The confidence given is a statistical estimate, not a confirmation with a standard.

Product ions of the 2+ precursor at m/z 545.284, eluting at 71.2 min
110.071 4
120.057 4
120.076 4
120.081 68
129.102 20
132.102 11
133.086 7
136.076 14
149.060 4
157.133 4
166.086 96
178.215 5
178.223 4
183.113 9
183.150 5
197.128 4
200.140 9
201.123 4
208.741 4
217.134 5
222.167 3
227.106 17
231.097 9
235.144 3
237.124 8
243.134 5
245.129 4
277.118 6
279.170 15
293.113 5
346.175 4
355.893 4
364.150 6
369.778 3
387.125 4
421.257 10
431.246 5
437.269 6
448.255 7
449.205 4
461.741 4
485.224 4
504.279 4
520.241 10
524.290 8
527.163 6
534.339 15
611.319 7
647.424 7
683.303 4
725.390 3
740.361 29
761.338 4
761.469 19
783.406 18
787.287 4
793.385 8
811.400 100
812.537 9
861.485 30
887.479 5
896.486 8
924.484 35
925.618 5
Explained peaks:
* 120.08 = imm. F
* 136.08 = imm. Y
* 166.09 = y_1
* 279.17 = y_2
* 293.11 = int YE
* 364.15 = int YEA
* 448.26 = b_4
* 449.21 = int GVYE
* 611.32 = b_5
* 740.36 = b_6
* 783.41 = a_7
* 793.39 = b_7-H2O
* 811.40 = b_7
* 896.49 = a_8
* 924.48 = b_8
Leading candidate: KYGVYEAIF
Certainty: 0.99
Elemental formula: C54H76N10O14
Share of listed intensity explained: 55%
Backbone bonds with an ion: 5 of 8
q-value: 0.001
Protein: Peroxisome proliferator-activated receptor alpha (PPARA, Q07869)
Taxon: Homo sapiens
Order not fixed by the main ion series: K1-V4

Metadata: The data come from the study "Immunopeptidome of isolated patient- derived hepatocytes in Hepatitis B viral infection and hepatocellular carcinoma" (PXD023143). The analysed material came from Homo sapiens. Experimental condition: extract: HLA-I bound peptides (immunoprecipitation). Peptides analyzed as is, no protease digest. Spectra from Orbitrap Fusion Lumos, fragmentation method HCD.